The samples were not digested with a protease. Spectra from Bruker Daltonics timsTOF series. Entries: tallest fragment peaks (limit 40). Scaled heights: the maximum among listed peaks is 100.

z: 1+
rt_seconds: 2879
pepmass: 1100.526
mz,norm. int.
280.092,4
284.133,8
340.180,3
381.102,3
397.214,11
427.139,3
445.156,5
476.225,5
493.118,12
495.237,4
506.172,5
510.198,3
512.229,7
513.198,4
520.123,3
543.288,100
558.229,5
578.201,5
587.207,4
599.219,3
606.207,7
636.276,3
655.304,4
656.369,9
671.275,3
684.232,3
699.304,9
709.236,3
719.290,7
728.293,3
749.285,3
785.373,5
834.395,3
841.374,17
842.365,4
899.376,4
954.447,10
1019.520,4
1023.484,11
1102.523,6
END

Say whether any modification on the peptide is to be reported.
No, there is none to report.

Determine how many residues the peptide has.
9 residues.

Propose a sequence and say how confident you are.
EEGEIPWLQ
Confidence: 0.99

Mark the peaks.
284.13: internal PW, 340.18: internal EIP, 397.21: internal IPW, 427.14: b4-H2O+, 445.16: b4+, 543.29: y4+, 558.23: b5+, 655.30: b6+, 656.37: y5+, 841.37: b7+, 842.37: b7+ isotope, 954.45: b8+

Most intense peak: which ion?
m/z 543.288 is assigned as y4+, that is, the last 4 residues (PWLQ), charge 1+.

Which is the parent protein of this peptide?
E3 ubiquitin-protein ligase Praja-1 (PJA1, Q8NG27), residues 457 to 465 (other genes whose proteins hold it: 1).

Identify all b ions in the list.
b4, b5, b6, b7 and b8.